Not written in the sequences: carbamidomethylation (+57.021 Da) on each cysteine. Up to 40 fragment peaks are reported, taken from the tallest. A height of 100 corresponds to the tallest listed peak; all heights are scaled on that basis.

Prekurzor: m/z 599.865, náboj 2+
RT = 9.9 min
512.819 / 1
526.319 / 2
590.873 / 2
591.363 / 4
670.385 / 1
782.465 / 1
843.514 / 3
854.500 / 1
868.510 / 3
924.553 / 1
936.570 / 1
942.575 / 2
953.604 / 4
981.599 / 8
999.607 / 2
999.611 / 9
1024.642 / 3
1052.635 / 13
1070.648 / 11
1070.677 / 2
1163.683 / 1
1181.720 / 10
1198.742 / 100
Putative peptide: KAGVVRQELAK - high
Modifications: none
Formula: C52H95N17O15
Monoisotopic mass: 1197.7194 Da
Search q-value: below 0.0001
Order not shown by the fragments: G3-V4, V5-E8
Peak identities: 590.87 = parent-H2O++; 591.36 = parent-NH3++; 843.51 = y7+; 868.51 = b8+; 953.60 = a9+; 981.60 = b9+; 999.61 = y9+; 1024.64 = a10+; 1052.64 = b10+; 1070.65 = y10+; 1198.74 = parent+

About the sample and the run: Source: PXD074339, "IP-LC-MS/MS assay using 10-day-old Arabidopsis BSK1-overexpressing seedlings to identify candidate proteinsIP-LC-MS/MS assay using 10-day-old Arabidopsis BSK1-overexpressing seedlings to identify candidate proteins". The sample comes from Arabidopsis thaliana. Sample details: material: seedlings; time: 10 days; extract: anti-GFP immunoprecipitation. The proteins underwent trypsin digestion. The measurements used timsTOF Pro as the mass spectrometer and CID for fragmentation.